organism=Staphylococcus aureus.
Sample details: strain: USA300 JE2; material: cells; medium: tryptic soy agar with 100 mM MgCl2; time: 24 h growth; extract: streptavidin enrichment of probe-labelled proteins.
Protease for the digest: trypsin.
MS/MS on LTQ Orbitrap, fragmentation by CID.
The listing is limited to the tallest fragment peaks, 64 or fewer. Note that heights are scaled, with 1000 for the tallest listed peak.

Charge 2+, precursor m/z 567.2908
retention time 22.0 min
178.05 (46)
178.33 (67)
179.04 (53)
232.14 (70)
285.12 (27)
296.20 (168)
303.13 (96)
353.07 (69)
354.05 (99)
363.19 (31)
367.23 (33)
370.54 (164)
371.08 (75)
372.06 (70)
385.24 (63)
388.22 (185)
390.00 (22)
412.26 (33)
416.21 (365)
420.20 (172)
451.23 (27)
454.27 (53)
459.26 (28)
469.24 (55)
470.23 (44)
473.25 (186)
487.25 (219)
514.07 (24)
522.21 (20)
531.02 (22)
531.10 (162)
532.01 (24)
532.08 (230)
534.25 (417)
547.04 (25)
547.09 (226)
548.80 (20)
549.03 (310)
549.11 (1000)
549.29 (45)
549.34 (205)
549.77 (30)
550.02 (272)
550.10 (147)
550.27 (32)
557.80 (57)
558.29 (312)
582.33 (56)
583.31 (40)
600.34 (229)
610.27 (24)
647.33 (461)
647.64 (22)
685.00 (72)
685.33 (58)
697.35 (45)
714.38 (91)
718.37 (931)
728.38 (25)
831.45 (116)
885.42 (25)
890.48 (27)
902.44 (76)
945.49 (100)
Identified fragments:
232.14	y2+
363.19	y3+
420.20	y4+
534.25	y5+
647.33	y6+
718.37	y7+
831.45	y8+
945.49	y9+
473.25	y9++
303.13	b3+
416.21	b4+
487.25	b5+
600.34	b6+
714.38	b7+
902.44	b9+
285.12	b3-H2O+
469.24	b5-H2O+
470.23	b5-NH3+
582.33	b6-H2O+
583.31	b6-NH3+
697.35	b7-NH3+
885.42	b9-NH3+
388.22	a4+
459.26	a5+
558.29	parent-H2O++
412.26	NIAI internal
ID: STNIAINGMGR (99%)
Modified residues: none; Formula: C45H80N16O16S; Theoretical neutral mass: 1132.5659 Da; Error: +1.0 ppm; Order taken from the database: S1-T2, G10-R11